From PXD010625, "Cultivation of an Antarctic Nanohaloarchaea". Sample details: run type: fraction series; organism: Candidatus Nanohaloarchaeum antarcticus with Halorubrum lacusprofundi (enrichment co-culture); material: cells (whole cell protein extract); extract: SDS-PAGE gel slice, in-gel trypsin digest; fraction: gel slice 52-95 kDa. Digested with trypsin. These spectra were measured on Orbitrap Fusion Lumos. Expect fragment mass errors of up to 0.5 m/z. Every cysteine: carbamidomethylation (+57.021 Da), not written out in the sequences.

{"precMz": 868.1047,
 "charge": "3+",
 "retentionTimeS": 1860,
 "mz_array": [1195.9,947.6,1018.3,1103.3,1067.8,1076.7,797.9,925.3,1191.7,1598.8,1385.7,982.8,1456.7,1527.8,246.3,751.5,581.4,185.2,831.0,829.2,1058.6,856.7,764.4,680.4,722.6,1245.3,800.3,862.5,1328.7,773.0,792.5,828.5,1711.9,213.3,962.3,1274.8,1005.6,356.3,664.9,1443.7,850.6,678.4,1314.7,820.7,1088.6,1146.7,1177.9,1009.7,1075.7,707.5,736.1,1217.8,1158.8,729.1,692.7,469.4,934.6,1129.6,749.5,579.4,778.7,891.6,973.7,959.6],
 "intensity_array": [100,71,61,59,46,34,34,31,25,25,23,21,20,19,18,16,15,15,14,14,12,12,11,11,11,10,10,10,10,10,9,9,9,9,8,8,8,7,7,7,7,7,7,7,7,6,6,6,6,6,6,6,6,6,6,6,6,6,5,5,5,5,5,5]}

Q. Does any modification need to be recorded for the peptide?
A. No, none.

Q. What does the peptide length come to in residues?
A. Its length is 26 residues.

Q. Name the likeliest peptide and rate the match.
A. IVGQAVADHLAAAGHDEPVAVGYDAR
P(correct): 0.99

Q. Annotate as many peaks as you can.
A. 246.3 = y2 +AR, 581.4 = y5 +GYD, 680.4 = y6 +V, 751.5 = y7 +A, 850.6 = y8 +V, 947.6 = y9 +P, 1076.7 = y10 +E, 1191.7 = y11 +D, 1328.7 = y12 +H, 664.9 = y12 2+, 1385.7 = y13 +G, 1456.7 = y14 +A, 729.1 = y14 2+, 1527.8 = y15 +A, 1598.8 = y16 +A, 800.3 = y16 2+, 1711.9 = y17 +L, 856.7 = y17 2+, 925.3 = y18 2+ +H, 982.8 = y19 2+ +D, 1018.3 = y20 2+ +A, 1067.8 = y21 2+ +V, 1103.3 = y22 2+ +A, 736.1 = y22 3+, 778.7 = y23 3+ +Q, 1195.9 = y24 2+ +G, 797.9 = y24 3+, 1245.3 = y25 2+ +V, 213.3 = b2 +IV, 469.4 = b5 +GQA, 891.6 = b9, 1075.7 = b11 +LA, 1146.7 = b12 +A, 1217.8 = b13 +A, 1274.8 = b14 +G, 828.5 = b17 2+ +HDE, 962.3 = b20 2+ +PVA, 973.7 = y19-H2O 2+, 1129.6 = b12-NH3, 185.2 = a2, 764.4 = y15 2+ or b16 2+, 1058.6 = b11-NH3 or y10-H2O, 862.5 = precursor-H2O 3+

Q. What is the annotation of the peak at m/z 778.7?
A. At m/z 778.7 the ion is y23 3+, which denotes the last 23 residues (QAVADHLAAAGHDEPVAVGYDAR), charge 3+.

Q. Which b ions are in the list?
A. b2, b5, b9, b11, b12, b13, b14, b17 and b20.